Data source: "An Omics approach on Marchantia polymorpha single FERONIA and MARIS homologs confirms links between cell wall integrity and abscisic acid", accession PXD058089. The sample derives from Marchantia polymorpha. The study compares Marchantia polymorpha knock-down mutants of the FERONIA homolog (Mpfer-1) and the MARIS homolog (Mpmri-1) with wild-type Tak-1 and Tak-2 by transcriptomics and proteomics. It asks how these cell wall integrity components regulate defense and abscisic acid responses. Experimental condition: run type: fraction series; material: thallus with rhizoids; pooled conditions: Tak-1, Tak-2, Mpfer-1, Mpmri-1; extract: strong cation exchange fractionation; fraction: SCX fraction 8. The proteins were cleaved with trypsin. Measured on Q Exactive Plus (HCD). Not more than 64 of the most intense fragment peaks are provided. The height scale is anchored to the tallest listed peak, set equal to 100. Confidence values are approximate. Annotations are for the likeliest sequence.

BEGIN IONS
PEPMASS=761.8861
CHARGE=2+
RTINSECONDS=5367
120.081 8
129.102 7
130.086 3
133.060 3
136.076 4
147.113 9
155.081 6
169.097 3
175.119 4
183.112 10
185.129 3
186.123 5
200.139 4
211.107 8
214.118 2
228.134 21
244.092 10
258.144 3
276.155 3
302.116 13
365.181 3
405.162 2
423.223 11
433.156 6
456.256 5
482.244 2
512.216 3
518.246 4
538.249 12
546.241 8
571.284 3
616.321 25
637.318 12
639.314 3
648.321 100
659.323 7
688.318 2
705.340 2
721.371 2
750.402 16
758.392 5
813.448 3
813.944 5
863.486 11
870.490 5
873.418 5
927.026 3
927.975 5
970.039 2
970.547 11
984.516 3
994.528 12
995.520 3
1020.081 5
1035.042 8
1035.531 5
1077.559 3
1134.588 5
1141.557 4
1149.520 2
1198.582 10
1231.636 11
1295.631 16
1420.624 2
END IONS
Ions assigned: Imm-F at 120.081 | y1-H2O at 129.102 | y1-NH3 at 130.086 | y1 at 147.113 | int(PG) at 155.081 | a2 at 200.139 | b2-NH3 at 211.107 | b2 at 228.134 | y2-H2O at 258.144 | y2 at 276.155 | int(PGM(ox)) at 302.116 | b4-NH3 at 365.181 | y3 at 423.223 | int(PGM(ox)M) at 433.156 | b5-NH3 at 512.216 | y4 at 538.249 | int(PGM(ox)ML) at 546.241 | y9 2+ at 571.284 | y11-CH4SO 2+ at 616.321 | y5 at 637.318 | y11-H2O 2+ at 639.314 | y11 2+ at 648.321 | int(PGM(ox)MLL) at 659.323 | y12 2+ at 705.340 | y6 at 750.402 | y7 at 863.486 | y8 at 994.528 | y9-CH4SO at 1077.559 | y10-CH4SO at 1134.588 | y9 at 1141.557 | y10 at 1198.582 | y11-CH4SO at 1231.636 | y11 at 1295.631
Peptide call: LNPGM(ox)MLLVDFEK
Estimated probability: 99%
Mods: oxidation on M5
Precursor error: +0.3 ppm
Matched intensity: 73%
Cleavages seen: 12 of 12